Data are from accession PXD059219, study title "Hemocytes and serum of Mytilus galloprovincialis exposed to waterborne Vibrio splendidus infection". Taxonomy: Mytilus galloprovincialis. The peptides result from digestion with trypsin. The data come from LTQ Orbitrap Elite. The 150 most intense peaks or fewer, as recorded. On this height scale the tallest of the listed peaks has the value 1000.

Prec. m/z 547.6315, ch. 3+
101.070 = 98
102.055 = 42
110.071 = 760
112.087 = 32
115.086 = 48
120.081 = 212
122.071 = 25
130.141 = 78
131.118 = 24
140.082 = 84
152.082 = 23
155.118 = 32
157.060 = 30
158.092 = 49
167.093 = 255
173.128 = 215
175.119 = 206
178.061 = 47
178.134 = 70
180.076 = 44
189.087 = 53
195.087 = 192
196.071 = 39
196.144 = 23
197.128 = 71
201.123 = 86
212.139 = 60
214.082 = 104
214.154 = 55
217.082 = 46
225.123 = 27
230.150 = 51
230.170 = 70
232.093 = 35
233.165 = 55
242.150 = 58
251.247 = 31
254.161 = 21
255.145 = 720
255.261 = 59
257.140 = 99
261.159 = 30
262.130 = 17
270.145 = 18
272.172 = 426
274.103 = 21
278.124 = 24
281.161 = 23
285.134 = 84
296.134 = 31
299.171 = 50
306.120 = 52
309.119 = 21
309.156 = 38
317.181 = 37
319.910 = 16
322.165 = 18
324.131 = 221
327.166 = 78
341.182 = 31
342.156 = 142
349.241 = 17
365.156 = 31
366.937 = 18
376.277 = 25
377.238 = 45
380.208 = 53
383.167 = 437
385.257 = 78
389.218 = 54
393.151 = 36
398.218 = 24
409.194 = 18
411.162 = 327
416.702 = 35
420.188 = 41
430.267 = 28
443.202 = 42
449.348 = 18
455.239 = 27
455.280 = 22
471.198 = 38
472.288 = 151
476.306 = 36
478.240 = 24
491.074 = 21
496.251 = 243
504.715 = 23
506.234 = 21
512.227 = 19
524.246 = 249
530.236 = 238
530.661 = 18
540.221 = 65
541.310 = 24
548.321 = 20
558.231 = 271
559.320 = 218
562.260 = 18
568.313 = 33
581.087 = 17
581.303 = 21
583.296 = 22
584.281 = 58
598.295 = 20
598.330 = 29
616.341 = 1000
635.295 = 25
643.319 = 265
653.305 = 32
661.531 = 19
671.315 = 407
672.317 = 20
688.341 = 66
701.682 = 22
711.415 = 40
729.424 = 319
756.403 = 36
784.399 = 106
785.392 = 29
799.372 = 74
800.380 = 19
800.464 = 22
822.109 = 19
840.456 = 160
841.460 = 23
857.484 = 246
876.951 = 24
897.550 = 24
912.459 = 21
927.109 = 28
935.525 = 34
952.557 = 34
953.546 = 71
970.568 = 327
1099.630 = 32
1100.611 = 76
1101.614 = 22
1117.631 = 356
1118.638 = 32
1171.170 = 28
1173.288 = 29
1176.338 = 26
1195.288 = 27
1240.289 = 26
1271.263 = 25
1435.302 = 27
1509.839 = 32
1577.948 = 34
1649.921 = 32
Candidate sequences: {"ISEGHFLQIGSSIPR": 0.99}
Formula: C73H117N21O22 | Theoretical neutral mass: 1639.8682 Da | Precursor mass error: +2.7 ppm | Bond coverage: 11 of 14 | Protein: Retinol-binding protein 4 (MGAL_10B023796, A0A8B6BQI5) | Position in protein: 281-295 | Species: Mytilus galloprovincialis | Order taken from the database: I1-S2, E3-H5
Annotation: y1+ = 175.119; y2+ = 272.172; y3+ = 385.257; y4+ = 472.288; y5+ = 559.320; y6+ = 616.341; y7+ = 729.424; y8+ = 857.484; y9+ = 970.568; y10+ = 1117.631; b2+ = 201.123; b5+ = 524.246; b6+ = 671.315; b7+ = 784.399; b8+ = 912.459; y1-NH3+ = 158.092; y2-H2O+ = 254.161; y2-NH3+ = 255.145; y5-H2O+ = 541.310; y6-H2O+ = 598.330; y7-H2O+ = 711.415; y8-NH3+ = 840.456; y9-H2O+ = 952.557; y9-NH3+ = 953.546; y10-H2O+ = 1099.630; y10-NH3+ = 1100.611; b5-H2O+ = 506.234; b6-H2O+ = 653.305; a2+ = 173.128; a5+ = 496.251; a6+ = 643.319; a7+ = 756.403; int(GH-CO) = 167.093; int(SE-CO) = 189.087; int(GH) = 195.087; int(GSS-H2O) = 214.082; int(LQ-CO) = 214.154; int(SE) = 217.082; int(GSS) = 232.093; int(FL-CO) = 233.165; int(LQ) = 242.150; int(HF-CO) = 257.140; int(FL) = 261.159; int(SEG) = 274.103; int(HF) = 285.134; int(QIG) = 299.171; int(EGH-H2O) = 306.120; int(EGH) = 324.131; int(GHF) = 342.156; int(FLQ) = 389.218; int(HFL) = 398.218; int(SEGH) = 411.162; int(GHFL) = 455.239; int(EGHF) = 471.198; imm(Q) = 101.070; imm(E) = 102.055; imm(H) = 110.071; imm(R-NH3) = 112.087; imm(F) = 120.081; tag reporter = 130.141; b6+ isotope = 672.317; y8-NH3+ isotope = 841.460; y10-NH3+ isotope = 1101.614; y10+ isotope = 1118.638